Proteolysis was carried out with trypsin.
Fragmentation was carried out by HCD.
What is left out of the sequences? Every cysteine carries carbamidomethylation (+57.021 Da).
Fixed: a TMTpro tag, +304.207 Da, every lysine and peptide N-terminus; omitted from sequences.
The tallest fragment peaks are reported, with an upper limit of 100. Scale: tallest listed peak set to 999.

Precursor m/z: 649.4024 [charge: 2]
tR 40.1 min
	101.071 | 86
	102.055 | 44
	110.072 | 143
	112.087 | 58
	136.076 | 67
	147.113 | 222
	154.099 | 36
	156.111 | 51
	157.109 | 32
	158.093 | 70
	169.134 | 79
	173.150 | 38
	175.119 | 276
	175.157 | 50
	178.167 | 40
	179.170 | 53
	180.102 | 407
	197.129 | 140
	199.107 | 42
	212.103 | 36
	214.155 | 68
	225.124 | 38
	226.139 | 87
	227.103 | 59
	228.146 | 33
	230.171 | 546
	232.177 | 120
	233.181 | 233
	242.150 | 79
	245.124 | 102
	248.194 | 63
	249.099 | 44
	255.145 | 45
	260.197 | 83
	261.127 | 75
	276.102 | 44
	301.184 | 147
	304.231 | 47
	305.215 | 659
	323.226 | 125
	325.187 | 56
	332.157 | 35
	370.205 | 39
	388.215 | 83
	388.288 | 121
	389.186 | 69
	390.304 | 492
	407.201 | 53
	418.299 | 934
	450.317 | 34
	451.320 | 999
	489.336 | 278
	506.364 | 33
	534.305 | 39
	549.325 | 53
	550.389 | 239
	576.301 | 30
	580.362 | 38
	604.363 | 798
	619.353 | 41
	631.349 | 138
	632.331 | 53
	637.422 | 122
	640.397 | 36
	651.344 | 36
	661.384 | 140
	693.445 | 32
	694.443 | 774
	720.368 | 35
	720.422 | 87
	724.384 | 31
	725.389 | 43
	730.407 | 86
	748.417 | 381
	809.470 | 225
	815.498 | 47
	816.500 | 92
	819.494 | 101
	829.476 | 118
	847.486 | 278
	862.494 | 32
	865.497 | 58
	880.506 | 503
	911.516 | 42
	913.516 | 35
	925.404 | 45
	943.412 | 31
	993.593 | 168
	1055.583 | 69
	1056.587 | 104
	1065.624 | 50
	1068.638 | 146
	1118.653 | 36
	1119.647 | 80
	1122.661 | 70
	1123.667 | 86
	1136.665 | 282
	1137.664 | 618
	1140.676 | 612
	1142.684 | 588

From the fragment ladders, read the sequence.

Given a precursor m/z of 649.4024 and a charge of 2+, the neutral mass equals 1296.790 Da.

y series from the C-terminal end, starting value H2O + H+ (19.018):
y1 451.320: +432.302 = K(+304.21)
y2 550.389: +99.069 = V
y3 637.422: +87.033 = S
y4 694.443: +57.021 = G
y5 809.470: +115.027 = D
y6 880.506: +71.036 = A
Delta (MH+ - last y): 417.29 = L/I with the terminal +304.21

b series, read from the N-terminus, beginning at a proton (1.007):
b1 418.299: +417.292 = L/I with the terminal +304.21
b2 489.336: +71.037 = A
b3 604.363: +115.027 = D
b4 661.384: +57.021 = G
b5 748.417: +87.033 = S
b6 847.486: +99.069 = V
Between the last b ion and the whole peptide (MH+ - H2O): 432.30 = K(+304.21)

matched_peptide = IADGSVK; calculated_mass = 1296.790 Da. The masses do not tell L from I, so that choice is not read from the ladders.

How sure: secure
Ions assigned:
- 451.32: y(1) +K
- 550.39: y(2) +V
- 637.42: y(3) +S
- 694.44: y(4) +G
- 809.47: y(5) +D
- 880.51: y(6) +A
- 418.30: b(1) +I
- 489.34: b(2) +A
- 604.36: b(3) +D
- 661.38: b(4) +G
- 748.42: b(5) +S
- 847.49: b(6) +V
- 862.49: y(6)-H2O
- 730.41: b(5)-H2O
- 829.48: b(6)-H2O
- 390.30: a(1)
- 720.42: a(5)
- 819.49: a(6)
- 640.40: precursor-H2O^2
- 305.22: whole tag